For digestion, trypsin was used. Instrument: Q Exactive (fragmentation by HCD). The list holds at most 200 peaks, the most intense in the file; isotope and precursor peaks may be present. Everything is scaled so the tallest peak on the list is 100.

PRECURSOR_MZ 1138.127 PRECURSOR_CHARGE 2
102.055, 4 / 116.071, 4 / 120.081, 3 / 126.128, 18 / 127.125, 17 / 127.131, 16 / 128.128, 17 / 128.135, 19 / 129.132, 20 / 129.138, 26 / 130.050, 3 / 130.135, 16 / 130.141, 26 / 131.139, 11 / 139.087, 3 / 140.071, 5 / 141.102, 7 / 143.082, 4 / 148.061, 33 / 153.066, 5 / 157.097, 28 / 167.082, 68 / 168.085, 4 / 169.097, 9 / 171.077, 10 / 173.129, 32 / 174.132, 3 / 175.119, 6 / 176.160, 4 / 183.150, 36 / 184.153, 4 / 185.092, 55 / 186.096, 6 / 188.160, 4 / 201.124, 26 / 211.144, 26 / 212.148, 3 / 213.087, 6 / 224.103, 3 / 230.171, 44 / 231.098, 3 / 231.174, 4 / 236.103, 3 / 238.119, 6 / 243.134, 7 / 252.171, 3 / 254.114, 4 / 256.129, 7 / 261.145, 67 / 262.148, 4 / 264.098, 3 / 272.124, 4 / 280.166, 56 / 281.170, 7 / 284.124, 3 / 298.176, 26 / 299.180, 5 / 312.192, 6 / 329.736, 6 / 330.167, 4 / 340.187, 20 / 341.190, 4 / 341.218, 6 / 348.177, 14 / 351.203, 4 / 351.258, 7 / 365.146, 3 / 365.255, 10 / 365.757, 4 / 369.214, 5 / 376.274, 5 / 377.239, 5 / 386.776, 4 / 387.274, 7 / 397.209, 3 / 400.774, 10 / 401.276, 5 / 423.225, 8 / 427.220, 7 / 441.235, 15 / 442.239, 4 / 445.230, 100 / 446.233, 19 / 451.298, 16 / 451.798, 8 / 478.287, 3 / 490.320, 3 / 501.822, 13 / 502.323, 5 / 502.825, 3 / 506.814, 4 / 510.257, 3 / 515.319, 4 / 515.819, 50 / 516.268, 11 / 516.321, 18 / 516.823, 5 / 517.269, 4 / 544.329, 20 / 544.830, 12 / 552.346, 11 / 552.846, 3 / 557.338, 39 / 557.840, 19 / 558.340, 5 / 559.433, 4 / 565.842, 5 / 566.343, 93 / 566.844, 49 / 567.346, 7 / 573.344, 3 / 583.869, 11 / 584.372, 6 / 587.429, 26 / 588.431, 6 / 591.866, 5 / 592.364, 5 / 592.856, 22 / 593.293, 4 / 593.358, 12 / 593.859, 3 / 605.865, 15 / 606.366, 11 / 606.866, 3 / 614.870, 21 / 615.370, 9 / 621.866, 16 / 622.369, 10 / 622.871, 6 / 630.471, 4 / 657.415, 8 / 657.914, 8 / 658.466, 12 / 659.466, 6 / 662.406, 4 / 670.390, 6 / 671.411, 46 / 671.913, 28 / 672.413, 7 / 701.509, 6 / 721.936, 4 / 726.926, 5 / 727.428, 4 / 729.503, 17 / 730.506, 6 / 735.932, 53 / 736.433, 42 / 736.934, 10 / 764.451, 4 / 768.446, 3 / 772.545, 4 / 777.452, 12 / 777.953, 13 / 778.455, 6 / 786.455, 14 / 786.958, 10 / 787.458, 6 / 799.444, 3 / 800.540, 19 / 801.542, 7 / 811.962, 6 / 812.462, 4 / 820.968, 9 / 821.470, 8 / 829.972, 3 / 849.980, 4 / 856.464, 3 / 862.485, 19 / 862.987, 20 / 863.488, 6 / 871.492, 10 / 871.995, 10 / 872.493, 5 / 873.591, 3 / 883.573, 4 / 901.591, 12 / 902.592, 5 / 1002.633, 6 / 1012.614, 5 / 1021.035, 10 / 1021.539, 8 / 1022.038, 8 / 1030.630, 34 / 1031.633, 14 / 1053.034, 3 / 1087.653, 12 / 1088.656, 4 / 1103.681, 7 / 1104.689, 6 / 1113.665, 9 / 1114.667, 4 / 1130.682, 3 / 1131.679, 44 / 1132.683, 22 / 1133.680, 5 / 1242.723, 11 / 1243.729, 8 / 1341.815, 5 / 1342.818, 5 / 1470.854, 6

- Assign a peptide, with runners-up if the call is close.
  [TMT6plex]-K[TMT6plex]AAATETPIETSTAPSLE (99%)

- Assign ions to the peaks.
  immonium E at 102.055; reporter at 126.128; reporter at 127.125; reporter at 127.131; reporter at 128.128; reporter at 128.135; reporter at 129.132; reporter at 129.138; y1-H2O+ at 130.050; reporter at 130.135; reporter at 130.141; reporter at 131.139; y1+ at 148.061; tag ion at 230.171; tag ion isotope at 231.174; internal APS-H2O at 238.119; y2-H2O+ at 243.134; internal APS at 256.129; y2+ at 261.145; y2+ isotope at 262.148; internal PSL-H2O at 280.166; internal PSL-H2O isotope at 281.170; internal PSL at 298.176; internal PSL isotope at 299.180; internal TPI at 312.192; y3-H2O+ at 330.167; internal PIE at 340.187; internal PIE isotope at 341.190; y3+ at 348.177; internal APSL at 369.214; y4-H2O+ at 427.220; internal ETPI at 441.235; internal ETPI isotope at 442.239; y4+ at 445.230; y4+ isotope at 446.233; y5+ at 516.268; y5+ isotope at 517.269; a1+ at 559.433; b1+ at 587.429; b1+ isotope at 588.431; a2+ at 630.471; b2+ at 658.466; b2+ isotope at 659.466; b9-H2O++ at 662.406; b9++ at 671.411; b9++ isotope at 671.913; b9++ 2nd isotope at 672.413; a3+ at 701.509; b10-H2O++ at 726.926; b10-H2O++ isotope at 727.428; b3+ at 729.503; b3+ isotope at 730.506; b10++ at 735.932; b10++ isotope at 736.433; b10++ 2nd isotope at 736.934; a4+ at 772.545; b11-H2O++ at 777.452; b11-H2O++ isotope at 777.953; b11-H2O++ 2nd isotope at 778.455; b11++ at 786.455; b11++ isotope at 786.958; b11++ 2nd isotope at 787.458; b4+ at 800.540; b4+ isotope at 801.542; b12-H2O++ at 820.968; b12-H2O++ isotope at 821.470; b12++ at 829.972; b13-H2O++ at 871.492; b13-H2O++ isotope at 871.995; b13-H2O++ 2nd isotope at 872.493; a5+ at 873.591; b5-H2O+ at 883.573; b5+ at 901.591; b5+ isotope at 902.592; a6+ at 1002.633; b6-H2O+ at 1012.614; b6+ at 1030.630; b6+ isotope at 1031.633; a7+ at 1103.681; a7+ isotope at 1104.689; b7-H2O+ at 1113.665; b7-H2O+ isotope at 1114.667; b7+ at 1131.679; b7+ isotope at 1132.683; b7+ 2nd isotope at 1133.680; b9+ at 1341.815; b9+ isotope at 1342.818; b10+ at 1470.854

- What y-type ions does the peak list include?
  y1, y2, y3, y4 and y5.